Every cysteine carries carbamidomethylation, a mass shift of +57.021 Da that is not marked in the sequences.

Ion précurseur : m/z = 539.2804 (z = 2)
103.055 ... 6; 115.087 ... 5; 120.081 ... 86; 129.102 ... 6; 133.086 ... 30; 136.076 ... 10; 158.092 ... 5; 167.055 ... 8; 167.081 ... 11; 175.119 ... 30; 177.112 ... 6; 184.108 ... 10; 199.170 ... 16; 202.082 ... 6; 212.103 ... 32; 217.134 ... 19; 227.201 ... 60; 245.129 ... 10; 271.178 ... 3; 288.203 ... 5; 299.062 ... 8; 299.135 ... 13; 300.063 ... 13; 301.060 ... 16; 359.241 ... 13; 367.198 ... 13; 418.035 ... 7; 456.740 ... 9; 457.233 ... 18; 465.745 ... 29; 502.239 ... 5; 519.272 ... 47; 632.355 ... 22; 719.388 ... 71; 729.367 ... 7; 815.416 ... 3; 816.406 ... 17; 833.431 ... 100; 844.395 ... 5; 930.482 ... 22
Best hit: FPNSLCALR
Reliability: firm, 99%
Modifications: only the fixed ones; Molecular formula: C47H76N14O13S; Monoisotopic mass: 1076.5437 Da; Bonds covered: 8 of 8; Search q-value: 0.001; Neutral mass: 1076.546 Da; Termini: one end was not made by the enzyme; Stretches of unproven order: none
Ions assigned:
175.119	y1
288.203	y2
359.241	y3
519.272	y4
632.355	y5
719.388	y6
833.431	y7
930.482	y8
465.745	y8 2+
245.129	b2
158.092	y1-NH3
271.178	y2-NH3
502.239	y4-NH3
815.416	y7-H2O
816.406	y7-NH3
456.740	y8-H2O 2+
457.233	y8-NH3 2+
217.134	a2
184.108	PN-CO internal
202.082	NS internal
212.103	PN internal
299.135	PNS internal
120.081	imm. F

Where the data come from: Sample: Canis lupus familiaris. Pooled serum digested with trypsin, optionally ProteoMiner-enriched or SCX-fractionated (100, 200, 400 mM NH4HCO3); iRT peptides added; nanoLC 120 min gradient, Q Exactive Plus DDA Top10. Experimental condition: material: serum; extract: SCX elution 100 mM NH4HCO3. The proteins underwent trypsin digestion.